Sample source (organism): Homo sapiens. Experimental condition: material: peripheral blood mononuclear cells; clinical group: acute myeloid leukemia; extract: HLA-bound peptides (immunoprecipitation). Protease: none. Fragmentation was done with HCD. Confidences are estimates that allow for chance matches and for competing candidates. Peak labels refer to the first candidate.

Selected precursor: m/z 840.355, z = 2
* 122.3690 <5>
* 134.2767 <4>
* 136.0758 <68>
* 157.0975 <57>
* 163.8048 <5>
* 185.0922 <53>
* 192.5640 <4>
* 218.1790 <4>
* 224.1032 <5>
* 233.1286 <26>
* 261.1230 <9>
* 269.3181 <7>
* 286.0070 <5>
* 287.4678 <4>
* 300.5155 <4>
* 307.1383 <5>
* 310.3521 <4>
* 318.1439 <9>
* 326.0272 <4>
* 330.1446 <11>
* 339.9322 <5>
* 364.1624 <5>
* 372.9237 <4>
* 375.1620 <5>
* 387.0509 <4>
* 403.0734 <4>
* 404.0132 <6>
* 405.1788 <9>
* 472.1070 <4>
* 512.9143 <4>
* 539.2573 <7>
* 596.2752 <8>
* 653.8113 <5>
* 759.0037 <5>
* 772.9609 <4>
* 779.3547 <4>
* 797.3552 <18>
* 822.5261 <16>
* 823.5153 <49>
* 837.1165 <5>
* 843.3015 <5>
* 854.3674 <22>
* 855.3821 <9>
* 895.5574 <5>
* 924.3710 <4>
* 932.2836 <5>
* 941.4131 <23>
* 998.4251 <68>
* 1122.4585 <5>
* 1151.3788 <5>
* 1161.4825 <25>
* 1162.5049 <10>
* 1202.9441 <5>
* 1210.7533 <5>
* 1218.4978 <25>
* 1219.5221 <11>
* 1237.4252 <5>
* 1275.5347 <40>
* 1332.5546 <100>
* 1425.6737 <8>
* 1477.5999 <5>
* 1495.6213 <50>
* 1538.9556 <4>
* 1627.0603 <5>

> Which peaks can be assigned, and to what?
y5	539.2573
y6 +G	596.2752
y9 +GGS	797.3552
y10 +G	854.3674
y11 +S	941.4131
y12 +G	998.4251
y13 +Y	1161.4825
y14 +G	1218.4978
y15 +G	1275.5347
y16 +G	1332.5546
y17 +Y	1495.6213
b2 +SP	185.0922
b4 +YG	405.1788
y9-H2O	779.3547
y11-NH3	924.3710
y17-H2O	1477.5999
b3-H2O	330.1446
a2	157.0975
internal-PY-CO	233.1286
internal-PY	261.1230
internal-PYG	318.1439
imm(Y)	136.0758

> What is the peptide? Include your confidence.
SPYGGGYGSGGGSGGYGSR
Reliability: 99%
Runners-up: none close

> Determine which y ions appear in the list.
y5, y6, y9, y10, y11, y12, y13, y14, y15, y16 and y17.

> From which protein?
Heterogeneous nuclear ribonucleoprotein A3 (HNRNPA3, P51991), residues 358 to 376.